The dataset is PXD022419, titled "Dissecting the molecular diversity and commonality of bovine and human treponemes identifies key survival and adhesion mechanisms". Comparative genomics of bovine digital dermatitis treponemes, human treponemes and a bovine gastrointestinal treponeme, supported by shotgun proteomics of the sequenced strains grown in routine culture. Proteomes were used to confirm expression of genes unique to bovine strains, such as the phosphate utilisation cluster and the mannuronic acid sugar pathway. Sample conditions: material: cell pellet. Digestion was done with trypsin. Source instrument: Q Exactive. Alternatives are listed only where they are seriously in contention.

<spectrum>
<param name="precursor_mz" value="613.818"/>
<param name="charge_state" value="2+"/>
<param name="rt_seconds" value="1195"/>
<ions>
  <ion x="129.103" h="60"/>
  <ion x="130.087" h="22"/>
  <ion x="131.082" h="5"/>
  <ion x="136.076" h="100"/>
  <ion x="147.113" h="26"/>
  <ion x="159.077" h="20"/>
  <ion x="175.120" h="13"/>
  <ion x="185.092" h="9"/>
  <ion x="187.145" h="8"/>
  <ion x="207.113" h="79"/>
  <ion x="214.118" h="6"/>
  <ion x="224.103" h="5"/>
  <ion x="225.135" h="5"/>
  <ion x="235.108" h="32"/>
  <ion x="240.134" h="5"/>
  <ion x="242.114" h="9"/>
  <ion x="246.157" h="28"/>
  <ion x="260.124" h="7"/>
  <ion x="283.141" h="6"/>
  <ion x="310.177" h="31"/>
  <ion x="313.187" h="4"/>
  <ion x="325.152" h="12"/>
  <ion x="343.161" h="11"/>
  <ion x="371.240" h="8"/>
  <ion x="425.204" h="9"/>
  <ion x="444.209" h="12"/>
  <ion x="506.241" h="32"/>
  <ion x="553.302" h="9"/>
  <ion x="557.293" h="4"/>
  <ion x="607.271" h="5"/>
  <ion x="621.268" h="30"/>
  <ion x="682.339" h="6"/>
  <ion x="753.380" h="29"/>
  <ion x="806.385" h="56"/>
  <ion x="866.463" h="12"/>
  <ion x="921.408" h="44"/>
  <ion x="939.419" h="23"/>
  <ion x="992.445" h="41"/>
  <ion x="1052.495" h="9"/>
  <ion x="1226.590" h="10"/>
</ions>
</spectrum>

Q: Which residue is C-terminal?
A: Lysine (K)

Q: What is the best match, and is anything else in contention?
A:
1) TGTTIAEKDYK [very strong]

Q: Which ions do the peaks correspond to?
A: 129.103 y1-H2O, 130.087 y1-NH3, 131.082 a2, 136.076 Y immonium, 147.113 y1, 159.077 b2, 242.114 b3-H2O, 260.124 b3, 310.177 y2, 343.161 b4-H2O, 425.204 y3, 444.209 internal AEKD, 553.302 y4, 682.339 y5, 753.380 y6, 866.463 y7
Another precursor seems to contribute: AYADGKDMEAR, 2+, precursor 613.78. Ions: 175.120 y1, 235.108 b2, 246.157 y2, 506.241 y4, 621.268 y5, 806.385 y7, 921.408 y8, 992.445 y9